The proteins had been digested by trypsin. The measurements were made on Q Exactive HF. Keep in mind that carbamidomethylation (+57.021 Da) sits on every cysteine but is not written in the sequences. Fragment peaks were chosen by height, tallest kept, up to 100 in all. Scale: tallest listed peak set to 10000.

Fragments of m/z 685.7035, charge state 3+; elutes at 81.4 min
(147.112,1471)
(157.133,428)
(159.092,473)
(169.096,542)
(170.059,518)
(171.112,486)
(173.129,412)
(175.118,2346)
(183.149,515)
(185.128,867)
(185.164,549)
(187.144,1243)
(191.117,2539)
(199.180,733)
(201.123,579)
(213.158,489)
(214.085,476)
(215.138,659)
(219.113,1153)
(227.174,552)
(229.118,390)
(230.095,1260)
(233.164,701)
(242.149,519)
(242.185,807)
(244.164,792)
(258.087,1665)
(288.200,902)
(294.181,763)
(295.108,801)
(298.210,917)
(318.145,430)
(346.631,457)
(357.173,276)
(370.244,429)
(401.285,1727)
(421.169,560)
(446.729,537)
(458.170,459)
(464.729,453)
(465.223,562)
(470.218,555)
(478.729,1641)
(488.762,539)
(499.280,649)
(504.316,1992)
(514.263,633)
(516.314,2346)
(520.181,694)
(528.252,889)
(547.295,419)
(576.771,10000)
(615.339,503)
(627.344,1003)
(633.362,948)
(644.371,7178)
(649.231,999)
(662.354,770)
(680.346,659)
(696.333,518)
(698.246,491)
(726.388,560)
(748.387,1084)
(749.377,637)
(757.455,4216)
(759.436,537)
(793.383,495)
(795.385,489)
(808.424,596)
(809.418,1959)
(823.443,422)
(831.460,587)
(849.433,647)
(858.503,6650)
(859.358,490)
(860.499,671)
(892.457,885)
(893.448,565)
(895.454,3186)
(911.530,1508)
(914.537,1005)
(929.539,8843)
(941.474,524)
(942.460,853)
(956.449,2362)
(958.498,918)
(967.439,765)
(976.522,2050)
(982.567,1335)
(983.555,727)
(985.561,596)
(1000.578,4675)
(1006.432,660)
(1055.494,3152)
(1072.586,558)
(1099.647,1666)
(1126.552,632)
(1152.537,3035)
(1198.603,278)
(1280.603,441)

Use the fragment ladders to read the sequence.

In neutral form, the 3+ precursor at m/z 685.7035 has a mass of 2054.089 Da.

The y series is read from the C-terminus and starts from water plus a proton (19.018):
y1 175.118: +156.100 = R
y2 288.200: +113.082 = L/I
y3 401.285: +113.085 = L/I
y4 516.314: +115.029 = D
y5 644.371: +128.057 = Q
y6 757.455: +113.084 = L/I
y7 858.503: +101.048 = T
y8 929.539: +71.036 = A
y9 1000.578: +71.039 = A
y10 1099.647: +99.069 = V
Whole peptide (MH+) minus the last y ion: 955.45 = an unresolved gap

Reading from the N-terminal end, the b series starts at a proton (1.007):
b2 242.185: +241.178 = a gap (could be K + L/I, in either order)
b3 370.244: +128.059 = Q
b4 499.280: +129.036 = E
b5 662.354: +163.074 = Y
b6 809.418: +147.064 = F
b7 956.449: +147.031 = M(+15.99)
b9 1126.552: +170.103 = a gap (could be A + V, or G + L/I, in either order)

Combined: [gap 241.178]QEYFM(+15.99)VAATLQDLLR. These steps give only the mass of each gap. L is written for L/I.

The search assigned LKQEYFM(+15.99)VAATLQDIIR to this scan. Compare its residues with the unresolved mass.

Gap 241.178 -> LK (241.179)
Peptide mass: 2054.087 Da (calculated).

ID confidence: very strong
Annotation: {"internal VA": 171.11, "y1": 175.12, "internal TL-28": 187.14, "internal II-28": 199.18, "internal DI-28": 201.12, "internal TL": 215.14, "internal II": 227.17, "internal DI": 229.12, "internal LQ": 242.15, "b2": 242.19, "y2": 288.20, "internal FM(+15.99)": 295.11, "internal M(+15.99)VA": 318.15, "internal LQD": 357.17, "b3": 370.24, "y3": 401.29, "internal QEY": 421.17, "internal YFM(+15.99)": 458.17, "b7-17^2": 470.22, "b7^2": 478.73, "b4": 499.28, "y4": 516.31, "y5-17": 627.34, "y5": 644.37, "b5": 662.35, "y6": 757.46, "b6": 809.42, "y7": 858.50, "b7-64": 892.46, "y8-18": 911.53, "y8": 929.54, "b7": 956.45, "y9-18": 982.57, "y9-17": 983.56, "y9": 1000.58, "y10": 1099.65, "b9": 1126.55}
Probable co-eluting peptide: AFPCFDEPLFK (2+), giving y1 147.11, b2 219.11, y2 294.18, y4 504.32, y5 633.36, y6 748.39, y7 895.45, y9 1152.54